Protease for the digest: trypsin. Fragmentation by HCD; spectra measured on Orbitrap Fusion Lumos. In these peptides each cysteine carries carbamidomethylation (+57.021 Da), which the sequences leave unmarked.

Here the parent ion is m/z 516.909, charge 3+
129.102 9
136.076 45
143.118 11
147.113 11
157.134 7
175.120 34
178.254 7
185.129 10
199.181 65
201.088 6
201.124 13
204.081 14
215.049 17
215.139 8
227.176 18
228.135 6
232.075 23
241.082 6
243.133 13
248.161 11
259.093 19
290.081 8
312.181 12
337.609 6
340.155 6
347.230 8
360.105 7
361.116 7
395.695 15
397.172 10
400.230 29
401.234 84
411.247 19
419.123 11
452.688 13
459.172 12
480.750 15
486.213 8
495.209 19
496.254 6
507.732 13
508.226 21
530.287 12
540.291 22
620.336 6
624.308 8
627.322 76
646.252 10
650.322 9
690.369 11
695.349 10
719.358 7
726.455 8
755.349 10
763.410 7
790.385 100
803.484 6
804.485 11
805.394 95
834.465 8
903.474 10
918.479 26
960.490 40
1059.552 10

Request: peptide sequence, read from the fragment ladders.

The precursor ion (m/z 516.909, charge 3+) has a neutral mass of 1547.705 Da.

y ions, from the C-terminus, starting at water plus a proton (19.018):
y1 175.120: +156.102 = R
y2 312.181: +137.061 = H
y3 411.247: +99.066 = V
y4 540.291: +129.044 = E
y5 627.322: +87.031 = S
y6 790.385: +163.063 = Y
y7 903.474: +113.089 = L/I
y8 960.490: +57.016 = G
y9 1059.552: +99.062 = V
Step from the last y ion to MH+: 489.16 = unidentified residues

b series read N-terminus first; origin at a proton (1.007):
b2 232.075: +231.068 = a mass that would fit A + C(+57.02)
b3 361.116: +129.041 = E
b? 646.252: +285.136 = a mass that would fit E + R, or V + W

Joining the ladders at b 361.116 and y 1059.552: 129.05 = E

Together the steps give <gap 231.068>EEVGLYSEVHR, with each open stretch written as its mass. L = Leu or Ile.

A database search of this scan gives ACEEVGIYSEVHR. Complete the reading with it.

- AC[Carbamidomethyl]: calculated 231.068, observed 231.068
Whole peptide: calculated 1547.704 Da, measured 1547.705.

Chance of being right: 99%
Marked peaks:
136.076  immonium Y
175.120  y1
204.081  a2
232.075  b2
312.181  y2
361.116  b3
395.695  y6 2+
411.247  y3
419.123  int CEE
480.750  y8 2+
530.287  y9 2+
540.291  y4
627.322  y5
646.252  b6
650.322  y11-H2O 2+
790.385  y6
903.474  y7
960.490  y8
1059.552  y9